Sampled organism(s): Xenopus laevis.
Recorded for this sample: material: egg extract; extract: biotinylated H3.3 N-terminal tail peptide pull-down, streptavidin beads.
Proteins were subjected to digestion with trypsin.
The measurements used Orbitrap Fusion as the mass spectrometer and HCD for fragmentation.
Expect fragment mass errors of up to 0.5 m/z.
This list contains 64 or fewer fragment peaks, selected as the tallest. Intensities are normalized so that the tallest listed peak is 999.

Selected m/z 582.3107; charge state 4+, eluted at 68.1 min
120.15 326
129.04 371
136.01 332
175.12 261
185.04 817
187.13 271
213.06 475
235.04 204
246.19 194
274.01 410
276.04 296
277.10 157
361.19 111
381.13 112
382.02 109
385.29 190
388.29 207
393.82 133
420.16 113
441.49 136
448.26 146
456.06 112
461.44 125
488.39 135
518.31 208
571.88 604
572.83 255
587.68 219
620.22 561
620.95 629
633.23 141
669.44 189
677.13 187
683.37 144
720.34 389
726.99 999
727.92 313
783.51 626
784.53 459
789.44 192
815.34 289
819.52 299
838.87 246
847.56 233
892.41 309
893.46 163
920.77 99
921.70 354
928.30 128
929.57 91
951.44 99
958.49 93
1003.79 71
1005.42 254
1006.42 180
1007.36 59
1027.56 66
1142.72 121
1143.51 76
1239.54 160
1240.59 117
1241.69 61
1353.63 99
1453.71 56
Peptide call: VLSGEFQIVNPHLMKDLTER
Estimated confidence: 99%
Next best: -
Elemental formula: C103H168N28O31S
Calculated monoisotopic mass: 2325.2151 Da
Precursor mass error: -0.6 ppm
Backbone bonds with an ion: 10 of 19
Neutral mass: 2325.214 Da
Residues the ladder does not order: V1-L2, S3-E5, F6-I8, M14-D16, L17-E19
Annotated peaks: 726.99 (y12 2+) | 185.04 (a2) | 783.51 (y13 2+ or b14 2+) | 571.88 (y9 2+) | 620.22 (y10 2+) | 213.06 (b2) | 120.15 (Imm-F) | 892.41 (y7) | 175.12 (y1) | 1005.42 (y8) | 847.56 (y14 2+ or b15 2+) | 518.31 (y4) | 677.13 (y11 2+) | 1006.42 (y8 isotope) | 893.46 (y7 isotope) | 1239.54 (y10) | 633.23 (y5 or b6) | 1142.72 (y9) | 1240.59 (y10 isotope) | 381.13 (y6 2+ or b7 2+) | 1353.63 (y11) | 920.77 (y15 2+) | 1003.79 (b18-NH3 2+)